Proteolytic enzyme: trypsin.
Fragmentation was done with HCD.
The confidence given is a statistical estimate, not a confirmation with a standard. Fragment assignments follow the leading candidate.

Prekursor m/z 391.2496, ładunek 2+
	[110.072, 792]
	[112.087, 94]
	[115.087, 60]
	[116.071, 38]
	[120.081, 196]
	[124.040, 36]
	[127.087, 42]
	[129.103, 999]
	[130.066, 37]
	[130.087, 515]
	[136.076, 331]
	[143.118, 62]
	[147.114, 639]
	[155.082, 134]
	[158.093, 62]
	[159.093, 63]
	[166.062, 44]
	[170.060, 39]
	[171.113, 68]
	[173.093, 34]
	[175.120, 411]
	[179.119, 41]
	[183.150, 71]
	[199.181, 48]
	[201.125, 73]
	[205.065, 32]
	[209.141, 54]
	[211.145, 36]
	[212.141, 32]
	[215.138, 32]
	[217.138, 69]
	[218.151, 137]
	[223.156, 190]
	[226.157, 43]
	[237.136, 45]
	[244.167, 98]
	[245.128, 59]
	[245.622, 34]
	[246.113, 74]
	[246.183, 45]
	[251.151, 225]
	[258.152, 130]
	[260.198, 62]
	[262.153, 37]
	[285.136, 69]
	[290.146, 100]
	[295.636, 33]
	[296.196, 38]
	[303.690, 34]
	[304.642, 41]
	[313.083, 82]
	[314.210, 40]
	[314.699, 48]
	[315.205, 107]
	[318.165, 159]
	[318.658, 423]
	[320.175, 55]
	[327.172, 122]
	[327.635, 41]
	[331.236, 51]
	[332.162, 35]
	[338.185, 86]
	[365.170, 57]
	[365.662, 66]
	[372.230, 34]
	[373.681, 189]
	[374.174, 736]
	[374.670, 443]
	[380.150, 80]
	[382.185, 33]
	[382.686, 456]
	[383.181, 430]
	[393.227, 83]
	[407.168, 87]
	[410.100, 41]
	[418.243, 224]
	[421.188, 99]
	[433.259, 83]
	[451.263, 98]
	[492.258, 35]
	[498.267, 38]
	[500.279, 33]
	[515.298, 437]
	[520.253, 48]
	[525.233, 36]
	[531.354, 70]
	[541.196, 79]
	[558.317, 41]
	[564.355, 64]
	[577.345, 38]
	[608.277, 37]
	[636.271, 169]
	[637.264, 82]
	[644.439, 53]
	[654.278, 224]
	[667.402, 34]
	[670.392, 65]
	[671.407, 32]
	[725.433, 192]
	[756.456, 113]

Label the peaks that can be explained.
129.10 (y1-H2O) | 110.07 (imm(H)) | 147.11 (y1) | 130.09 (y1-NH3) | 251.15 (b2) | 223.16 (a2) | 218.15 (y2) | 338.19 (b3) | 433.26 (b4-H2O) | 201.13 (y2-NH3) | 531.35 (y5) | 564.36 (b5) | 320.18 (b3-H2O) | 644.44 (y6) | 331.24 (y3) | 314.21 (y3-NH3)

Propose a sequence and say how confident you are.
HLSILAK
Probability correct: 0.98

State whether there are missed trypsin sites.
None.